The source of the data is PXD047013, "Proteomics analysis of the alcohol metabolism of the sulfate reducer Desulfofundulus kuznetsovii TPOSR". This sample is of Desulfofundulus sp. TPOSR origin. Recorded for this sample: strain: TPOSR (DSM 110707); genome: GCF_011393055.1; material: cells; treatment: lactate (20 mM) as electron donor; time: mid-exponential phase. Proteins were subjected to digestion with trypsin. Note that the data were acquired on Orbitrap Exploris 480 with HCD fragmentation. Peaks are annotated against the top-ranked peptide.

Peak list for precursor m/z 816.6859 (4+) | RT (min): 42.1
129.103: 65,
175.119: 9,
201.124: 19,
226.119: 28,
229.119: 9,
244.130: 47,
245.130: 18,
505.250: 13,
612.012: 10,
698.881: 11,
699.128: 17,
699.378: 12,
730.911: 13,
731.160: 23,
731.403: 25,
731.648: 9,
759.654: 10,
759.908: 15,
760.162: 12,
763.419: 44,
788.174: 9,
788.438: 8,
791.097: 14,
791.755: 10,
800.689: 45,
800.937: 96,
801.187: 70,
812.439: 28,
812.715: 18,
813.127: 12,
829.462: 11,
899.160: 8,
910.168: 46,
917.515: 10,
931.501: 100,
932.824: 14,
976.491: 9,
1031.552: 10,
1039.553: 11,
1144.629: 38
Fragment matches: {"175.119": "y1", "917.515": "y17++", "612.012": "y17+++", "1039.553": "y19++", "1144.629": "y21++", "763.419": "y21+++", "812.439": "y22+++", "899.160": "y24+++", "931.501": "y25+++", "759.654": "y27++++", "229.119": "b2", "976.491": "b8", "699.378": "y6-H2O", "201.124": "a2", "800.689": "precursor-CH4SO++++", "505.250": "PFLM[+15.9949] internal", "759.908": "y27++++ iso1", "760.162": "y27++++ iso2", "800.937": "precursor-CH4SO++++ iso1", "801.187": "precursor-CH4SO++++ iso2"}
Hits:
- DIDKPFLM[+15.9949]PIEDVFSITGRGTVVTGRVER (fairly confident, 90%)
Chemical formula: C144H235N39O45S
Calculated monoisotopic mass: 3262.7020 Da
Explained intensity: 58%
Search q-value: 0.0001
Source protein: Elongation factor Tu (tuf, A0A1M6M036)
Position in protein: 211-239
Measured neutral mass: 3262.714 Da